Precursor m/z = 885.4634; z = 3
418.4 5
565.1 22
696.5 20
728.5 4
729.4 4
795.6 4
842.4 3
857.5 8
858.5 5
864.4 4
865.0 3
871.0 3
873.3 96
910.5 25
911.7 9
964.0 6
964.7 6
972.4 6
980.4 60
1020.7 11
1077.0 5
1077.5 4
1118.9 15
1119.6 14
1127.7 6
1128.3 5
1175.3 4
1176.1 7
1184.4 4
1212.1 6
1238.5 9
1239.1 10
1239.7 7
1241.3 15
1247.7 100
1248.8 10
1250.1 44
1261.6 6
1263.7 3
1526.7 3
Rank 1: [+304.2071]-LYDVDGNGC[+57.0215]IDRDELLTIIR
Confidence: confident
Not ruled out: n/a
Mods: a TMTpro tag on the N-terminus and carbamidomethylation on C9
Mass error: -0.8 ppm
Share of listed intensity explained: 55%
Bond coverage: 12 of 19
Protein: Guanylyl cyclase-activating protein 1 (Guca1a, P43081)
Protein positions: 98-117
Taxon: Mus musculus
Order not fixed by the main ion series: Y2-D3, G6-D11, I19-R20
Peak assignments:
  728.5 y6
  857.5 y7
  972.4 y8
  565.1 y9(2+)
  873.3 y15(2+)
  980.4 y17(2+)
  418.4 b1
  696.5 b3
  795.6 b4
  910.5 b5
  1526.7 b11
  964.0 b14(2+)
  1020.7 b15(2+)
  1077.0 b16(2+)
  1127.7 b17(2+)
  1184.4 b18(2+)
  1175.3 b18-H2O(2+)
  1118.9 y19(2+) or b17-H2O(2+)
  858.5 y7 M+1
  911.7 b5 M+1

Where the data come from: This sample is of Mus musculus origin. Sample conditions: material: retina; mixed conditions: nine mouse strains at 4, 12 and 18 months, both sexes, plus pooled carrier channel. The sample was digested using trypsin. Recorded with CID fragmentation (instrument: Orbitrap Eclipse). Low-resolution MS/MS; allow 0.5 m/z on fragment masses.